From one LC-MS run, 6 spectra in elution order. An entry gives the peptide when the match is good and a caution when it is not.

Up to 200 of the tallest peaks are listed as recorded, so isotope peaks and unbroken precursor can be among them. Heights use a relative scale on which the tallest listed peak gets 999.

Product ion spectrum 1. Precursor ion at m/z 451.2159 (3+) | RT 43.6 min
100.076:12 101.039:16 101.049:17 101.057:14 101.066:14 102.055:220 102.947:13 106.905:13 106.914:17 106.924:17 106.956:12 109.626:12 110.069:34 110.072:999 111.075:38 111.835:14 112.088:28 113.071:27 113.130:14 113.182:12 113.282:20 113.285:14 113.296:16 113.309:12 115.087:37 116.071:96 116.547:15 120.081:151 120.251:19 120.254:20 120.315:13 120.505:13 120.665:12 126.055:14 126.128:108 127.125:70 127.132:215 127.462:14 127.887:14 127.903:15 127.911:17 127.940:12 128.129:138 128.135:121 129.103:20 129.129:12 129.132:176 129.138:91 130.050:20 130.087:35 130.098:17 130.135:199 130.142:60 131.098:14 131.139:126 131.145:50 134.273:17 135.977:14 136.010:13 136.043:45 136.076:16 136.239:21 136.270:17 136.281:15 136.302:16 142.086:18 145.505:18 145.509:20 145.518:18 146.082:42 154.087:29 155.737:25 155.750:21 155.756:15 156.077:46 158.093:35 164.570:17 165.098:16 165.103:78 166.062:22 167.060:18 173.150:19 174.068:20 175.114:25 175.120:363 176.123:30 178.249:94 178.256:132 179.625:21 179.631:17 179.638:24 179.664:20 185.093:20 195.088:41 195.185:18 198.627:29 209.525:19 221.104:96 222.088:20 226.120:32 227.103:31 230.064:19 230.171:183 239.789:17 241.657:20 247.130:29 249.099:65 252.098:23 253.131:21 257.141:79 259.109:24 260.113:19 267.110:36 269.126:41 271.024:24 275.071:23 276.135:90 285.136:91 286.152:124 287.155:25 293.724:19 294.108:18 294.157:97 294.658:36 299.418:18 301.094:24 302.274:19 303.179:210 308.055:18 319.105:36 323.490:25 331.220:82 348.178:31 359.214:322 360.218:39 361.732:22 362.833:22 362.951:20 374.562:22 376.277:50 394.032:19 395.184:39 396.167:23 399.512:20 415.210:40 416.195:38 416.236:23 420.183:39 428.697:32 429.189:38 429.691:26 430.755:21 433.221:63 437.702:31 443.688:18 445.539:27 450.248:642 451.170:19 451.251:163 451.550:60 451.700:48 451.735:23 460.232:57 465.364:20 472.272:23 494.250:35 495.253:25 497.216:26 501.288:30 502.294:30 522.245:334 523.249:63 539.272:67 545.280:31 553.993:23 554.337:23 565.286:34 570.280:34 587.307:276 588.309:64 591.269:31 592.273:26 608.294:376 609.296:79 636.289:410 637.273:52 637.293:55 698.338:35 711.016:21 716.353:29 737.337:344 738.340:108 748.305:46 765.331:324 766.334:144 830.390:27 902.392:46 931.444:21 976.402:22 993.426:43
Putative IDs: {"(tmt)-EM(diox)NEHFQR": "90%"}
Elemental formula: C53[13C]4H87N16[15N]O19S | Monoisotopic mass: 1350.6189 Da | Source protein: t-SNARE coiled-coil homology domain-containing protein (Dhaf_2019, B8FRE1)
Explained peaks: 102.06 E immonium, 110.07 H immonium, 111.08 H immonium isotope, 112.09 R-NH3 immonium, 120.08 F immonium, 126.13 reporter, 127.13 reporter, 127.13 reporter, 128.13 reporter, 128.14 reporter, 129.13 reporter, 129.13 reporter, 129.14 reporter, 130.14 reporter, 130.14 reporter, 131.14 reporter, 131.15 reporter, 158.09 y1-NH3+, 175.12 y1+, 176.12 y1+ isotope, 230.17 whole tag, 249.10 int. EH-H2O, 257.14 int. HF-CO, 267.11 int. EH, 276.14 int. FQ, 285.14 int. HF, 286.15 y2-NH3+, 287.16 y2-NH3+ isotope, 294.16 y4++, 294.66 y4++ isotope, 303.18 y2+, 331.22 a1+, 359.21 b1+, 360.22 b1+ isotope, 433.22 y3-NH3+, 445.54 precursor-NH3+++, 494.25 a2+, 497.22 y7++, 522.25 b2+, 523.25 b2+ isotope, 570.28 y4-NH3+, 587.31 y4+, 588.31 y4+ isotope, 608.29 a3+, 609.30 a3+ isotope, 636.29 b3+, 637.29 b3+ isotope, 698.34 y5-H2O+, 716.35 y5+, 737.34 a4+, 738.34 a4+ isotope, 748.31 b4-NH3+, 765.33 b4+, 766.33 b4+ isotope, 830.39 y6+, 902.39 b5+, 976.40 y7-NH3+, 993.43 y7+

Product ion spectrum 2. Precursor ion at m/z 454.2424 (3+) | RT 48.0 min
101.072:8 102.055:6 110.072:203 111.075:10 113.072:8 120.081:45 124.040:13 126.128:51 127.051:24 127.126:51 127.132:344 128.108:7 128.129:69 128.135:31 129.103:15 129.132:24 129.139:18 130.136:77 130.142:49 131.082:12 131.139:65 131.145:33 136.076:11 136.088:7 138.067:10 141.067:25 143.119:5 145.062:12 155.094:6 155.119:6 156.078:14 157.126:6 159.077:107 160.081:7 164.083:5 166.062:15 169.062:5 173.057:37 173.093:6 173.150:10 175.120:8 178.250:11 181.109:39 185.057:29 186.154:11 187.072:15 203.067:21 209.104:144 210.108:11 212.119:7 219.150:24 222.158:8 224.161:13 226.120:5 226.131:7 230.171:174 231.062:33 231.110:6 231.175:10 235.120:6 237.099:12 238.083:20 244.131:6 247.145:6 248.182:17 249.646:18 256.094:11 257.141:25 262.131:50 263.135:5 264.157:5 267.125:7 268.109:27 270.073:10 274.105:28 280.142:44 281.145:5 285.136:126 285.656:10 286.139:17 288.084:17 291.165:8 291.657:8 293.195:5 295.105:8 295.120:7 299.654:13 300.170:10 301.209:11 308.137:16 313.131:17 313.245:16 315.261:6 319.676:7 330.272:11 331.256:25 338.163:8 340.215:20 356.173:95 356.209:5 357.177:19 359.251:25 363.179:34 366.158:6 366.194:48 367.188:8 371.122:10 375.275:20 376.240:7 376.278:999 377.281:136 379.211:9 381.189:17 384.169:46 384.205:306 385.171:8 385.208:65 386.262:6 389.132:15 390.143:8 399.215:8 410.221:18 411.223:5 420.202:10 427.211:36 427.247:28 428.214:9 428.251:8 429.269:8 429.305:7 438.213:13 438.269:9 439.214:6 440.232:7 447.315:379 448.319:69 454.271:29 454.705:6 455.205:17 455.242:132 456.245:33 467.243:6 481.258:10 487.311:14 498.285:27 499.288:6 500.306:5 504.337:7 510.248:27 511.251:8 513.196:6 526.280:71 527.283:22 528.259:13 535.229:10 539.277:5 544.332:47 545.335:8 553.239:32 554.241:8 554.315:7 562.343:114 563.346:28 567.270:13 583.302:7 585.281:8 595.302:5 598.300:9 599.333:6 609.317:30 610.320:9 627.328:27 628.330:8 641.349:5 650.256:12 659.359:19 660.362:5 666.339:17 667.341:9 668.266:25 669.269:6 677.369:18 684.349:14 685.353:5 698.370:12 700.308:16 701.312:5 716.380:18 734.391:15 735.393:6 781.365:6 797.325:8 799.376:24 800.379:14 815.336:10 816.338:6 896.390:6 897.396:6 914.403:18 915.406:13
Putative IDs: {"VFHAATGDDAK(tmt)": "99%"}
Elemental formula: C57[13C]4H94N15[15N]O19 | Monoisotopic mass: 1359.6986 Da | Source protein: 4Fe-4S ferredoxin-type domain-containing protein (Dhaf_3083, B8G045)
Explained peaks: 110.07 H immonium, 111.08 H immonium isotope, 120.08 F immonium, 126.13 reporter, 127.13 reporter, 127.13 reporter, 128.13 reporter, 128.14 reporter, 129.13 reporter, 129.14 reporter, 130.14 reporter, 130.14 reporter, 131.08 int. TG-CO, 131.14 reporter, 131.15 reporter, 141.07 int. TG-H2O, 145.06 int. GD-CO, 159.08 int. TG, 160.08 int. TG isotope, 173.06 int. GD, 173.09 int. AT, 181.11 int. HA-CO, 187.07 int. DA, 203.07 int. DD-CO, 209.10 int. HA, 210.11 int. HA isotope, 219.15 a2+, 224.16 y2++, 226.12 int. AAT-H2O, 230.17 whole tag, 231.06 int. DD, 231.18 whole tag isotope, 244.13 int. AAT, 247.15 b2+, 256.09 int. TGD-H2O, 257.14 int. FH-CO, 274.11 int. TGD, 280.14 int. HAA, 281.15 int. HAA isotope, 285.14 int. FH, 286.14 int. FH isotope, 288.08 int. GDD, 356.17 int. FHA, 356.21 a3+, 357.18 int. FHA isotope, 359.25 y1-NH3+, 366.19 b3-H2O+, 376.28 y1+, 377.28 y1+ isotope, 381.19 int. HAAT, 384.21 b3+, 385.21 b3+ isotope, 389.13 int. TGDD, 427.21 int. FHAA, 428.21 int. FHAA isotope, 429.31 y2-H2O+, 447.32 y2+, 448.32 y2+ isotope, 498.29 a5+, 499.29 a5+ isotope, 526.28 b5+, 527.28 b5+ isotope, 544.33 y3-H2O+, 545.34 y3-H2O+ isotope, 562.34 y3+, 563.35 y3+ isotope, 599.33 a6+, 609.32 b6-H2O+, 610.32 b6-H2O+ isotope, 627.33 b6+, 628.33 b6+ isotope, 659.36 y4-H2O+, 660.36 y4-H2O+ isotope, 666.34 b7-H2O+, 667.34 b7-H2O+ isotope, 677.37 y4+, 684.35 b7+, 685.35 b7+ isotope, 716.38 y5-H2O+, 734.39 y5+, 735.39 y5+ isotope, 781.37 b8-H2O+, 799.38 b8+, 800.38 b8+ isotope, 896.39 b9-H2O+, 897.40 b9-H2O+ isotope, 914.40 b9+, 915.41 b9+ isotope

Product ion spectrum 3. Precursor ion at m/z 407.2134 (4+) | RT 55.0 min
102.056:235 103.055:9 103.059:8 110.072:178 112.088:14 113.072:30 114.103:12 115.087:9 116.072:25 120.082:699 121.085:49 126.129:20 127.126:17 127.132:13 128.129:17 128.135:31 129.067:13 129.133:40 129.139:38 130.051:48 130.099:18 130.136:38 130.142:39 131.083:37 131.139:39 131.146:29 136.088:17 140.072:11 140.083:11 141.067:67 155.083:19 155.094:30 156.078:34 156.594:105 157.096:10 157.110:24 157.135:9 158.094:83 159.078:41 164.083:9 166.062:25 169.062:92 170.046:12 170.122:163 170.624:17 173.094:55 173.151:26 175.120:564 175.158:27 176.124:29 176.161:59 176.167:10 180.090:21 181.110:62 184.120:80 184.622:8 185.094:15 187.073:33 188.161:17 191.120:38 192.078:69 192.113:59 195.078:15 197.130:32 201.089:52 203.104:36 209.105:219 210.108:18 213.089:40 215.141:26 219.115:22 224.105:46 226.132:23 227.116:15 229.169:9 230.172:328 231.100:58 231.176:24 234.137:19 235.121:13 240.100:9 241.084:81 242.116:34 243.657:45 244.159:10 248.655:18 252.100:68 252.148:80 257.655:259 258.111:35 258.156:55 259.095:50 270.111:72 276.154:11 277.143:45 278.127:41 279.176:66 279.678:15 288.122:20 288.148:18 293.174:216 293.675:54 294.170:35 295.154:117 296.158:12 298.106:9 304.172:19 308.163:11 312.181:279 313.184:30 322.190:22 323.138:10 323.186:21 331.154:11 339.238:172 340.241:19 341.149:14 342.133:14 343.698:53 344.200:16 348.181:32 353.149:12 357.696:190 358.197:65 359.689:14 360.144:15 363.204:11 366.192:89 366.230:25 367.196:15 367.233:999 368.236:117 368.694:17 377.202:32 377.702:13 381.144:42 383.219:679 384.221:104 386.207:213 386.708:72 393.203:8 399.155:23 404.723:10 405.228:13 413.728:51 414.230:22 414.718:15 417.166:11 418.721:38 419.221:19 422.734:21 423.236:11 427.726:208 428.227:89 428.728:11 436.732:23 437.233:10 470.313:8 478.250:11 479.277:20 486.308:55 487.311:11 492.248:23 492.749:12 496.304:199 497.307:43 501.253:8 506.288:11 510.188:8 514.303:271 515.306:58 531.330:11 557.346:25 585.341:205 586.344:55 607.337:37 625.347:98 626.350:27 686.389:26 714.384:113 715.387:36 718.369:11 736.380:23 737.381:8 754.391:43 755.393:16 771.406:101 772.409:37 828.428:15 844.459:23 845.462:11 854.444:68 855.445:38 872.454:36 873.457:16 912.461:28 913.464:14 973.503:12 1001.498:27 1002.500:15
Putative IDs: {"(tmt)-HFAEGTEEIAHR": "99%"}
Elemental formula: C68[13C]4H109N20[15N]O22 | Monoisotopic mass: 1624.8161 Da | Source protein: DUF4317 family protein (Dhaf_2494, B8FUA8) | Specificity: one end was not made by the enzyme
Explained peaks: 102.06 E immonium, 103.06 E immonium isotope, 110.07 H immonium, 112.09 R-NH3 immonium, 120.08 F immonium, 121.09 F immonium isotope, 126.13 reporter, 127.13 reporter, 127.13 reporter, 128.13 reporter, 128.14 reporter, 129.13 reporter, 129.14 reporter, 130.14 reporter, 130.14 reporter, 131.08 int. GT-CO, 131.14 reporter, 131.15 reporter, 141.07 int. GT-H2O, 156.59 y2++, 157.10 y2++ isotope, 157.11 y1-H2O+, 158.09 y1-NH3+, 159.08 int. GT, 169.06 int. EG-H2O, 173.09 int. AE-CO, 175.12 y1+, 176.12 y1+ isotope, 181.11 int. AH-CO, 184.12 b1++, 184.62 b1++ isotope, 187.07 int. EG, 191.12 int. FA-CO, 192.11 y3++, 201.09 int. AE, 203.10 int. TE-CO, 209.11 int. AH, 210.11 int. AH isotope, 213.09 int. TE-H2O, 219.12 int. FA, 230.17 whole tag, 231.10 int. TE, 231.18 whole tag isotope, 240.10 int. AEG-H2O, 241.08 int. EE-H2O, 248.66 y4++, 257.66 b2++, 258.11 int. AEG, 258.16 b2++ isotope, 259.10 int. EE, 270.11 int. EGT-H2O, 288.12 int. EGT, 293.17 b3++, 293.68 b3++ isotope, 294.17 y2-H2O+, 295.15 y2-NH3+, 296.16 y2-NH3+ isotope, 304.17 y5-H2O++, 312.18 y2+, 313.18 y2+ isotope, 322.19 int. IAH, 339.24 a1+, 340.24 a1+ isotope, 342.13 int. TEE-H2O, 357.70 b4++, 358.20 b4++ isotope, 360.14 int. TEE, 366.19 y3-NH3+, 367.20 y3-NH3+ isotope, 367.23 b1+, 368.24 b1+ isotope, 368.69 y6-H2O++, 377.20 b5-H2O++, 377.70 b5-H2O++ isotope, 383.22 y3+, 384.22 y3+ isotope, 386.21 b5++, 386.71 b5++ isotope, 417.17 int. EGTE, 427.73 b6-H2O++, 428.23 b6-H2O++ isotope, 428.73 b6-H2O++ 2nd isotope, 436.73 b6++, 437.23 b6++ isotope, 479.28 y4-NH3+, 486.31 a2+, 487.31 a2+ isotope, 492.25 b7-H2O++, 492.75 b7-H2O++ isotope, 496.30 y4+, 497.31 y4+ isotope, 501.25 b7++, 514.30 b2+, 515.31 b2+ isotope, 557.35 a3+, 585.34 b3+, 586.34 b3+ isotope, 607.34 y5-H2O+, 625.35 y5+, 626.35 y5+ isotope, 686.39 a4+, 714.38 b4+, 715.39 b4+ isotope, 736.38 y6-H2O+, 737.38 y6-H2O+ isotope, 754.39 y6+, 755.39 y6+ isotope, 771.41 b5+, 772.41 b5+ isotope, 844.46 a6+, 845.46 a6+ isotope, 854.44 b6-H2O+, 855.45 b6-H2O+ isotope, 872.45 b6+, 873.46 b6+ isotope, 912.46 y8+, 913.46 y8+ isotope, 973.50 a7+, 1001.50 b7+, 1002.50 b7+ isotope

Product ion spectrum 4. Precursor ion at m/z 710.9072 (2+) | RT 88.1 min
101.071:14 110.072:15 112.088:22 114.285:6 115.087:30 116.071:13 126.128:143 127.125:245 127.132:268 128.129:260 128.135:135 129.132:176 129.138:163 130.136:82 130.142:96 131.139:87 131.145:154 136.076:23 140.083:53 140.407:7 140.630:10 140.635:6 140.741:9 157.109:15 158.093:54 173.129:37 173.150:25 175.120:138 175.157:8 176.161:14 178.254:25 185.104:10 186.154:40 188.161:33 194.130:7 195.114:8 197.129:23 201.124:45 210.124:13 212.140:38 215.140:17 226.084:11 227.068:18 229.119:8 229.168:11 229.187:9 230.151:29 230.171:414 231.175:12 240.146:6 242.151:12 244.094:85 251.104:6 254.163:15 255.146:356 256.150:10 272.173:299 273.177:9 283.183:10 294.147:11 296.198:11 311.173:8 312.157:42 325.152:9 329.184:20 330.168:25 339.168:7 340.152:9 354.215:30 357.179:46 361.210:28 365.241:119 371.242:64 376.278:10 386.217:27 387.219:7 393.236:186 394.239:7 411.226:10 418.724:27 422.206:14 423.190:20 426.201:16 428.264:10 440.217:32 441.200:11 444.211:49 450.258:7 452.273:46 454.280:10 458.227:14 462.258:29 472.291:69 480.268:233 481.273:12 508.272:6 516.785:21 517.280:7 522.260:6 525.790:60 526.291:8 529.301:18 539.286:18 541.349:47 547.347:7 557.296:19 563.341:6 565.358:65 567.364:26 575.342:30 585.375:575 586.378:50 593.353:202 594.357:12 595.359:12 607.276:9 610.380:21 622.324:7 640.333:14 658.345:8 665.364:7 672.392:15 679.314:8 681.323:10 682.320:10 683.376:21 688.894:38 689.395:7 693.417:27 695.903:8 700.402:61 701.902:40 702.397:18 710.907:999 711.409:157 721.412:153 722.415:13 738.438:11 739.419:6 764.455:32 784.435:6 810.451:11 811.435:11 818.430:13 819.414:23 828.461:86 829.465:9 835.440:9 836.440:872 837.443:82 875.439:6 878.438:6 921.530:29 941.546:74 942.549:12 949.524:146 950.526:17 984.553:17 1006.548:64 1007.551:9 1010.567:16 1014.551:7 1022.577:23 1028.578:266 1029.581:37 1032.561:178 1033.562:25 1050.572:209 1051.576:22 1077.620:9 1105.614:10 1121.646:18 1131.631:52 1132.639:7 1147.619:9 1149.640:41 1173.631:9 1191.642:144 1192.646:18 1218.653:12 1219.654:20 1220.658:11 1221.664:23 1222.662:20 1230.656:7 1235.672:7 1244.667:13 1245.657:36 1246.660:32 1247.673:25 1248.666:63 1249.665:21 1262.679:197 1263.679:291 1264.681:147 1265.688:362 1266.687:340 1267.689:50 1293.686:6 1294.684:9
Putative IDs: {"(tmt)-YSIQDITVPR": "99%"}
Elemental formula: C61[13C]4H106N15[15N]O19 | Monoisotopic mass: 1419.7925 Da | Source protein: D-lactate dehydrogenase (Cytochrome) (Dhaf_4382, B8FVI5) | Specificity: one end was not made by the enzyme
Explained peaks: 101.07 Q immonium, 112.09 R-NH3 immonium, 126.13 reporter, 127.13 reporter, 127.13 reporter, 128.13 reporter, 128.14 reporter, 129.13 reporter, 129.14 reporter, 130.14 reporter, 130.14 reporter, 131.14 reporter, 131.15 reporter, 136.08 Y immonium, 157.11 y1-H2O+, 158.09 y1-NH3+, 173.13 int. SI-CO, 175.12 y1+, 197.13 int. VP, 201.12 int. SI, 215.14 int. IT, 229.12 int. DI, 230.17 whole tag, 231.18 whole tag isotope, 242.15 int. IQ, 244.09 int. QD, 254.16 y2-H2O+, 255.15 y2-NH3+, 256.15 y2-NH3+ isotope, 272.17 y2+, 273.18 y2+ isotope, 311.17 int. SIQ-H2O, 312.16 int. DIT-H2O, 329.18 int. SIQ, 330.17 int. DIT, 354.22 y3-NH3+, 357.18 int. IQD, 365.24 a1+, 371.24 y3+, 393.24 b1+, 394.24 b1+ isotope, 444.21 int. SIQD, 452.27 a2+, 454.28 y4-H2O+, 458.23 int. QDIT, 462.26 b2-H2O+, 472.29 y4+, 480.27 b2+, 481.27 b2+ isotope, 565.36 a3+, 567.36 y5-H2O+, 575.34 b3-H2O+, 585.38 y5+, 586.38 y5+ isotope, 593.35 b3+, 594.36 b3+ isotope, 683.38 y6-NH3+, 693.42 a4+, 700.40 y6+, 701.90 precursor-H2O++, 710.91 precursor++, 711.41 precursor++ isotope, 721.41 b4+, 722.42 b4+ isotope, 810.45 y7-H2O+, 811.44 y7-NH3+, 818.43 b5-H2O+, 819.41 b5-NH3+, 828.46 y7+, 829.47 y7+ isotope, 836.44 b5+, 837.44 b5+ isotope, 921.53 a6+, 941.55 y8+, 942.55 y8+ isotope, 949.52 b6+, 950.53 b6+ isotope, 1010.57 y9-H2O+, 1022.58 a7+, 1028.58 y9+, 1029.58 y9+ isotope, 1032.56 b7-H2O+, 1033.56 b7-H2O+ isotope, 1050.57 b7+, 1051.58 b7+ isotope, 1121.65 a8+, 1131.63 b8-H2O+, 1132.64 b8-H2O+ isotope, 1149.64 b8+

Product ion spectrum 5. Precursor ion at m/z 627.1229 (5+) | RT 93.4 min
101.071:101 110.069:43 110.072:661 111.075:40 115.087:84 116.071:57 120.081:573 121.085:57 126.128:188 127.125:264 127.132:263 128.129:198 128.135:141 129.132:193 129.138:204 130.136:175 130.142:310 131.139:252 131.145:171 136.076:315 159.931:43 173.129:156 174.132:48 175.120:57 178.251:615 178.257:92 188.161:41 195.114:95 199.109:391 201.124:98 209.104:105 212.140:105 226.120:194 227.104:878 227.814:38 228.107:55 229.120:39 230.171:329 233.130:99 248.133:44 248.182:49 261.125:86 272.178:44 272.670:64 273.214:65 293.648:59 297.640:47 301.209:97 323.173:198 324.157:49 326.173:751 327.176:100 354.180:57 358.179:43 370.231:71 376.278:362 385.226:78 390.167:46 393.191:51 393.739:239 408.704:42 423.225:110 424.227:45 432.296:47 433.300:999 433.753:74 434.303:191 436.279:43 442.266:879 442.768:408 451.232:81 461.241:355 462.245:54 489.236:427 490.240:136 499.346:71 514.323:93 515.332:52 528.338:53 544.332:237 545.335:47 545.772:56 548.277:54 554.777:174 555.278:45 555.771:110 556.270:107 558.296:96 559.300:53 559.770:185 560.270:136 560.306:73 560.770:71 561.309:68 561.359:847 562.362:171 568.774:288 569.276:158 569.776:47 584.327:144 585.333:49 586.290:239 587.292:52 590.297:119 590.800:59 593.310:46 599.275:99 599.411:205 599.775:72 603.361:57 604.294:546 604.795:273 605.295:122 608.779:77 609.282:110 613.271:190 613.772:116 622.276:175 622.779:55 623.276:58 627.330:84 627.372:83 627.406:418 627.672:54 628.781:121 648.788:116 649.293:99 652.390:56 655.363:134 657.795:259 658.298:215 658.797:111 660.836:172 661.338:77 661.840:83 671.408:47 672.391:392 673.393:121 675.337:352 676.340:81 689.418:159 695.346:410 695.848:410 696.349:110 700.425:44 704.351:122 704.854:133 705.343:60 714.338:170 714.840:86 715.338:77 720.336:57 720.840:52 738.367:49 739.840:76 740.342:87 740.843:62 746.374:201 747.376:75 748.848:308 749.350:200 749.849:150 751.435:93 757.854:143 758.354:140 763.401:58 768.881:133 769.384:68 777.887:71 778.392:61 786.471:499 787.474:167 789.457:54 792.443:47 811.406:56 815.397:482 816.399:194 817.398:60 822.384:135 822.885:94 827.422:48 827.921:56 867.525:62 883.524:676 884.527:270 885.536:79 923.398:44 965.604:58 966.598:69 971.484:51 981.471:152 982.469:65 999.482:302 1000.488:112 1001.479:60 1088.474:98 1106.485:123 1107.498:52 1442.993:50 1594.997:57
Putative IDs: {"(tmt)-AC(cam)VDAC(cam)P(ox)SHAISFVPEVYPPQQGK(tmt)": "70%", "none of these": "30%"}
Explained peaks: 101.07 Q immonium, 110.07 H immonium, 111.08 H immonium isotope, 120.08 F immonium, 121.09 F immonium isotope, 126.13 reporter, 127.13 reporter, 127.13 reporter, 128.13 reporter, 128.14 reporter, 129.13 reporter, 129.14 reporter, 130.14 reporter, 130.14 reporter, 131.14 reporter, 131.15 reporter, 136.08 Y immonium, 173.13 int. IS-CO, 174.13 int. IS-CO isotope, 195.11 int. PP, 199.11 int. PE-CO, 201.12 int. IS, 209.10 int. HA, 226.12 int. PQ, 227.10 int. PE, 228.11 int. PE isotope, 229.12 int. EV, 230.17 whole tag, 233.13 int. YP-CO, 261.13 int. YP, 272.67 y3-NH3++, 273.21 a1+, 301.21 b1+, 323.17 int. PPQ, 326.17 int. VPE, 327.18 int. VPE isotope, 354.18 int. PQQ, 358.18 int. YPP, 376.28 y1+, 385.23 y5-NH3++, 393.74 y5++, 433.30 y2+, 433.75 y6-NH3++, 434.30 y2+ isotope, 442.27 y6++, 442.77 y6++ isotope, 451.23 int. PPQQ, 461.24 b2+, 462.25 b2+ isotope, 489.24 int. PEVY, 490.24 int. PEVY isotope, 544.33 y3-NH3+, 545.34 y3-NH3+ isotope, 560.31 b3+, 561.36 y3+, 562.36 y3+ isotope, 586.29 int. PEVYP, 587.29 int. PEVYP isotope, 613.27 b9-H2O++, 613.77 b9-H2O++ isotope, 622.28 b9++, 622.78 b9++ isotope, 623.28 b9++ 2nd isotope, 648.79 b10-H2O++, 649.29 b10-H2O++ isotope, 657.80 b10++, 658.30 b10++ isotope, 658.80 b10++ 2nd isotope, 671.41 y4-H2O+, 672.39 y4-NH3+, 673.39 y4-NH3+ isotope, 675.34 b4+, 676.34 b4+ isotope, 689.42 y4+, 714.34 b11++, 714.84 b11++ isotope, 715.34 b11++ 2nd isotope, 746.37 b5+, 747.38 b5+ isotope, 748.85 b12-H2O++, 749.35 b12-H2O++ isotope, 749.85 b12-H2O++ 2nd isotope, 757.85 b12++, 758.35 b12++ isotope, 786.47 y5+, 787.47 y5+ isotope, 822.38 b13-H2O++, 822.89 b13-H2O++ isotope, 883.52 y6+, 884.53 y6+ isotope, 885.54 y6+ 2nd isotope, 1088.47 b8-H2O+, 1106.49 b8+, 1107.50 b8+ isotope

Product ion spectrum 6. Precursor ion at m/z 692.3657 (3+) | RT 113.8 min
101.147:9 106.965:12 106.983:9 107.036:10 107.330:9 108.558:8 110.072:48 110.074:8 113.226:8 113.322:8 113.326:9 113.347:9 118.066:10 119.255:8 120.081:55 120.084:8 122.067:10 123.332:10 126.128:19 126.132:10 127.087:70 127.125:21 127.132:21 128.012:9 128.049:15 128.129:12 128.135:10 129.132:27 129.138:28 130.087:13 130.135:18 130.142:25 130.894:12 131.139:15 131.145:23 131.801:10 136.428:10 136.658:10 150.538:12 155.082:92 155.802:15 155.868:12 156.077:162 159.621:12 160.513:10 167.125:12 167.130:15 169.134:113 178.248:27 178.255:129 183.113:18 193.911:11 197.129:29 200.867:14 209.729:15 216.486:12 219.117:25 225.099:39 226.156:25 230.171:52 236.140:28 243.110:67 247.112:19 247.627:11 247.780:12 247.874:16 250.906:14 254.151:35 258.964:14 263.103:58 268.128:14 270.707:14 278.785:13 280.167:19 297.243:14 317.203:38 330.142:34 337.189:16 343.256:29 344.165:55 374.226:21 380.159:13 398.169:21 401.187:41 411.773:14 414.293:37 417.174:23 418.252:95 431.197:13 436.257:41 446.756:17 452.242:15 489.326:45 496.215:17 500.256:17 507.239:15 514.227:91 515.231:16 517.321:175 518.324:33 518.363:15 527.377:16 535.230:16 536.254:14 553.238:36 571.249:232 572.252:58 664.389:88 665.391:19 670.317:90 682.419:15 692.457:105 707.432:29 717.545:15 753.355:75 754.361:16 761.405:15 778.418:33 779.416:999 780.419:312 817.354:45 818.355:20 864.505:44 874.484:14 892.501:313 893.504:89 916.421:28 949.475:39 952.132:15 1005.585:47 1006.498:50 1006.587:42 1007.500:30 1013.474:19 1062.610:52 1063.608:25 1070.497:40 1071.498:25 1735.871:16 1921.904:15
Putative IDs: {"(tmt)-STVFDLIGPVM(ox)VGPSSSH": "99%"}
Elemental formula: C89[13C]4H148N21[15N]O29S | Monoisotopic mass: 2074.0608 Da | Source protein: L-serine deaminase (Dhaf_3836, B8FS64) | Specificity: one end was not made by the enzyme
Explained peaks: 110.07 H immonium, 120.08 F immonium, 126.13 reporter, 126.13 reporter, 127.09 int. GP-CO, 127.13 reporter, 127.13 reporter, 128.13 reporter, 128.14 reporter, 129.13 reporter, 129.14 reporter, 130.14 reporter, 130.14 reporter, 131.14 reporter, 131.15 reporter, 155.08 int. GP, 156.08 y1+, 169.13 int. PV-CO, 197.13 int. PV, 219.12 int. VM(ox)-CO, 225.10 y2-H2O+, 230.17 whole tag, 243.11 y2+, 247.11 int. VM(ox), 254.15 int. GPV, 263.10 int. FD, 317.20 b1+, 330.14 y3+, 344.17 int. PVM(ox), 401.19 int. GPVM(ox), 417.17 y4+, 418.25 b2+, 489.33 a3+, 496.22 y5-H2O+, 500.26 int. PVM(ox)VG, 507.24 y10++, 514.23 y5+, 515.23 y5+ isotope, 517.32 b3+, 518.32 b3+ isotope, 553.24 y6-H2O+, 571.25 y6+, 572.25 y6+ isotope, 664.39 b4+, 665.39 b4+ isotope, 670.32 y7+, 753.36 y8-CH4SO+, 754.36 y8-CH4SO+ isotope, 761.41 b5-H2O+, 779.42 b5+, 780.42 b5+ isotope, 817.35 y8+, 818.36 y8+ isotope, 864.51 a6+, 874.48 b6-H2O+, 892.50 b6+, 893.50 b6+ isotope, 916.42 y9+, 949.48 y10-CH4SO+, 1005.59 b7+, 1006.50 y11-CH4SO+, 1006.59 b7+ isotope, 1007.50 y11-CH4SO+ isotope, 1013.47 y10+, 1062.61 b8+, 1063.61 b8+ isotope, 1070.50 y11+, 1071.50 y11+ isotope

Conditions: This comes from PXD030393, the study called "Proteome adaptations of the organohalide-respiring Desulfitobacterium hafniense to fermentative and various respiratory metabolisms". The biological source of the sample is Desulfitobacterium hafniense DCB-2. Digest: trypsin. Fragment spectra were generated by HCD and measured on Orbitrap Fusion Lumos.